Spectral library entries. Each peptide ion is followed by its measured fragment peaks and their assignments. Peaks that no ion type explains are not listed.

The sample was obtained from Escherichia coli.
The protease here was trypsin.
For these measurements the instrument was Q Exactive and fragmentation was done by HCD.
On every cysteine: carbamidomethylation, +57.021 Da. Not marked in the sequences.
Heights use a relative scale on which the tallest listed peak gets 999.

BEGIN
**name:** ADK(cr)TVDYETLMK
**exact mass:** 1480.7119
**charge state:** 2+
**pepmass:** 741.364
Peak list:
102.056;115 [immonium E]
104.053;242 [immonium M]
129.103;515 [y1-H2O]
130.087;290 [y1-NH3]
136.076;830 [immonium Y]
147.113;538 [y1]
159.077;145 [a2]
187.072;170 [b2]
278.153;500 [y2]
365.184;119 [b3-H2O]
383.193;999 [b3]
391.240;221 [y3]
395.193;158 [int(DK(cr)T-H2O)]
408.140;119 [int(DYE)]
413.204;94 [int(DK(cr)T)]
466.228;438 [b4-H2O]
484.242;163 [b4]
492.286;371 [y4]
509.187;162 [int(DYET)]
621.328;199 [y5]
784.391;387 [y6]
899.419;677 [y7]
998.488;722 [y8]
1099.534;810 [y9]
END
Certainty: 0.99

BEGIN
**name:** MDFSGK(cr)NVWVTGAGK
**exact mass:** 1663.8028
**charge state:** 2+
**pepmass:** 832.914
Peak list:
104.053;192 [immonium M]
120.081;732 [immonium F]
129.102;319 [y1-H2O]
130.086;153 [y1-NH3]
147.113;229 [y1]
159.092;116 [immonium W]
186.124;78 [y2-H2O]
187.108;83 [y2-NH3]
204.134;345 [y2]
219.079;154 [a2]
247.075;523 [b2]
275.171;161 [y3]
287.135;78 [int(TGAG)]
332.193;407 [y4]
341.182;133 [int(SGK(cr))]
394.141;150 [b3]
400.195;133 [int(NVW)]
433.241;737 [y5]
463.159;99 [b4-H2O]
481.172;999 [b4]
532.310;378 [y6]
718.390;513 [y7]
931.505;357 [y9]
1271.670;191 [y12]
END
Certainty: 0.90

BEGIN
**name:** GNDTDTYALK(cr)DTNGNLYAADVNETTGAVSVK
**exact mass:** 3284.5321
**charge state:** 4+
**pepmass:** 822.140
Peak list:
102.055;126 [immonium E]
129.102;201 [y1-H2O]
130.086;134 [y1-NH3]
136.076;999 [immonium Y]
147.113;256 [y1]
155.045;71 [b2-NH3]
172.072;212 [b2]
246.182;76 [y2]
258.109;165 [int(AAD)]
285.156;71 [int(GNL)]
287.099;97 [b3]
329.183;72 [int(TGAV)]
333.214;327 [y3]
381.250;65 [int(ALK(cr))]
388.146;115 [b4]
432.285;122 [y4]
485.163;95 [b5-H2O]
503.175;104 [b5]
503.319;79 [y5]
560.342;325 [y6]
604.218;82 [b6]
661.389;395 [y7]
762.438;491 [y8]
767.282;100 [b7]
838.324;78 [b8]
891.481;184 [y9]
951.410;72 [b9]
988.507;116 [y10-NH3]
1005.519;395 [y10]
1104.582;91 [y11]
1361.699;84 [y14]
END
Certainty: 0.99